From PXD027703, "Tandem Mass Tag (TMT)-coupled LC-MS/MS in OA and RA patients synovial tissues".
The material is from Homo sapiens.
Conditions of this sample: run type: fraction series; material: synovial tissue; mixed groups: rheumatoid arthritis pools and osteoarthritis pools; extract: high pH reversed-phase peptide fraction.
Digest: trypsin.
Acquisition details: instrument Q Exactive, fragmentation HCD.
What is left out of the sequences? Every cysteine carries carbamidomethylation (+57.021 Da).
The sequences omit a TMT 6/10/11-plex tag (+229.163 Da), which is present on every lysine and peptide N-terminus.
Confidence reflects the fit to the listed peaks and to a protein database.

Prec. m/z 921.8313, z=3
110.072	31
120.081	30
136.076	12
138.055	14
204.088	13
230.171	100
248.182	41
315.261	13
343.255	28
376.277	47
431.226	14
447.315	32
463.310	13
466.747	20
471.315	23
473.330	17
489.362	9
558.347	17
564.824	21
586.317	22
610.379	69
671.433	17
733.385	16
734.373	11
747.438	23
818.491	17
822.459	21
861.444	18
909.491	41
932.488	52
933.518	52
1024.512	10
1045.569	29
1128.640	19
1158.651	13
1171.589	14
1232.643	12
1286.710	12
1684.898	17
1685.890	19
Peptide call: NNQFQALLQYADPVNAHYAK (confidence 99%)
Mods: only the fixed ones
Formula: C120[13C]8H193N31[15N]2O35
Calculated monoisotopic mass: 2762.4546 Da
Mass error: +6.3 ppm
Bonds covered: 12 of 19
Species: Homo sapiens
Residues whose order the peaks leave open: N1-Q3, Y10-D12, P13-A16
Fragment annotation: 110.072 = immonium H; 120.081 = immonium F; 136.076 = immonium Y; 230.171 = cleaved tag; 376.277 = y1; 447.315 = y2; 564.824 = y8++; 586.317 = b3; 610.379 = y3; 733.385 = b4; 747.438 = y4; 861.444 = b5; 932.488 = b6; 1045.569 = b7; 1128.640 = y8; 1158.651 = b8; 1286.710 = b9